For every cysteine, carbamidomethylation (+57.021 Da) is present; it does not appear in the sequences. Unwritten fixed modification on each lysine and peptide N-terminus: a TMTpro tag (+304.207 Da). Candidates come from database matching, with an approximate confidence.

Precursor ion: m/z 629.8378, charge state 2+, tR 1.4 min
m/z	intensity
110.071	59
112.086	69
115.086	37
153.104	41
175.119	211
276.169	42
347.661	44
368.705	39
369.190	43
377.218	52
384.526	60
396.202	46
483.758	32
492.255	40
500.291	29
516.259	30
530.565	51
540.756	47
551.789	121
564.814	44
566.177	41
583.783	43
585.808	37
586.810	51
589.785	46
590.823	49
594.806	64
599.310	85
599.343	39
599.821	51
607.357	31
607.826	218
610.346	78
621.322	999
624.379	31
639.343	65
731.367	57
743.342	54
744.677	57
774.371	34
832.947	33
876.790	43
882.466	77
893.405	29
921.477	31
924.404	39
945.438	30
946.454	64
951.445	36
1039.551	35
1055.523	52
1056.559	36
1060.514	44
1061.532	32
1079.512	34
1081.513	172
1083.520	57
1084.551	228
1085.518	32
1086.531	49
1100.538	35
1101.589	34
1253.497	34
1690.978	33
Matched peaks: [(621.322, "prec-NH3(2+)"), (1084.551, "b6"), (175.119, "y1"), (882.466, "b4"), (112.086, "immonium R-NH3"), (377.218, "y3"), (396.202, "y6(2+)"), (276.169, "y2"), (492.255, "b5(2+)"), (1056.559, "a6"), (774.371, "y6-NH3"), (624.379, "b2"), (607.357, "b2-NH3")]
Ranked matches:
- YREETTR [0.90]
PTMs: only the fixed ones
Calculated monoisotopic mass: 1257.6638 Da
Precursor mass error: -2.2 ppm
Explained intensity: 42%
Bond coverage: 5 of 6
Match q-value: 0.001
Species: Homo sapiens
Measured neutral mass: 1257.661 Da
Stretches of unproven order: none

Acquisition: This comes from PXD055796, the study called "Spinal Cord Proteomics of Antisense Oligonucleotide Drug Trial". The sample originates from Homo sapiens. Conditions of this sample: run type: fraction series; material: spinal cord tissue; extract: high-pH reversed-phase peptide fraction; fraction: 43. Peptides were generated by digestion with trypsin. Measured on Orbitrap Astral (HCD).